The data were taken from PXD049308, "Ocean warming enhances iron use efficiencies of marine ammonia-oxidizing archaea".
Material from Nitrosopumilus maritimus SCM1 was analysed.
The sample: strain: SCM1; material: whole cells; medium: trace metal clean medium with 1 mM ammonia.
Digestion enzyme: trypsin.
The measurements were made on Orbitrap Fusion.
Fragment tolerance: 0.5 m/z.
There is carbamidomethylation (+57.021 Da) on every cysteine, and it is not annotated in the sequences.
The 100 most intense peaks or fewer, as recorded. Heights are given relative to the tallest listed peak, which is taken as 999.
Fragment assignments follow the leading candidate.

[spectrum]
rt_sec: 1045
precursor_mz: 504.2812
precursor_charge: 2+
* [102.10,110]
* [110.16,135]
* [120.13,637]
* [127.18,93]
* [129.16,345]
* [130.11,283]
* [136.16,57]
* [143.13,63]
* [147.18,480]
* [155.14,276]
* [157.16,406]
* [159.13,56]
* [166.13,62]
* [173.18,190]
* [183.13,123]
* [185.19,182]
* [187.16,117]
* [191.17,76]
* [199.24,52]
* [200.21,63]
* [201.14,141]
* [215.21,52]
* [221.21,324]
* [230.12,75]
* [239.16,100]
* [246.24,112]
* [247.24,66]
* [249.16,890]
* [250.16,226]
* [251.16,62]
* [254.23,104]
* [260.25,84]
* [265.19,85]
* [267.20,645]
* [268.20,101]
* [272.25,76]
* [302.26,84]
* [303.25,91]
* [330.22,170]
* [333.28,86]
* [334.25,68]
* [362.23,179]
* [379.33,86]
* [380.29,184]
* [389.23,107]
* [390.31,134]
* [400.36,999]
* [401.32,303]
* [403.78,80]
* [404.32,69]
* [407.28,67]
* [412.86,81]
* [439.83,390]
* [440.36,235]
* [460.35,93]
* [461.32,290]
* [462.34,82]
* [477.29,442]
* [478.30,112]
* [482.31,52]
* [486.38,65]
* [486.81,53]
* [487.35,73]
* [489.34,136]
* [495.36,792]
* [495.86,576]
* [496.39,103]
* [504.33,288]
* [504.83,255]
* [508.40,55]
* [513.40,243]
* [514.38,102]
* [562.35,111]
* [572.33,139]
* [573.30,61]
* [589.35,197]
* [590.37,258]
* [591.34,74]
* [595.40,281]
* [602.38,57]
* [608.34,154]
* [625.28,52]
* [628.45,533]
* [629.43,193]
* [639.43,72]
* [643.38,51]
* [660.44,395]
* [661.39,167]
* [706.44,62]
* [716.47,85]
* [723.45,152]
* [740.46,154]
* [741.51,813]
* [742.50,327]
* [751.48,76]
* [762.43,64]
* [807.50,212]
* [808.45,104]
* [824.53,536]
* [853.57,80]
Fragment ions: 147.18 y1 +K, 246.24 y2 +V, 303.25 y3 +G, 400.36 y4 +P, 513.40 y5 +I, 628.45 y6 +D, 741.51 y7 +I, 439.83 y8(2+) +H, 267.20 b2 +EH, 380.29 b3 +I, 608.34 b5 +DI, 762.43 b7 +PG, 129.16 y1-18, 249.16 b2-18, 362.23 b3-18, 477.29 b4-18, 590.37 b5-18, 102.10 a1, 239.16 a2, 495.36 p-18(2+), 110.16 imm. H, 401.32 y4 M+1, 478.30 b4-18 M+1, 514.38 y5 M+1, 591.34 b5-18 M+1, 629.43 y6 M+1, 742.50 y7 M+1
Rank 1: EHIDIPGVK
P(correct): 99%
Theoretical neutral mass: 1006.5447 Da
Precursor error: +3.1 ppm
Share of listed intensity explained: 46%
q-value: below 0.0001
From protein: Large ribosomal subunit protein uL5 (rpl5, A9A5I2)
Taxon: Nitrosopumilus maritimus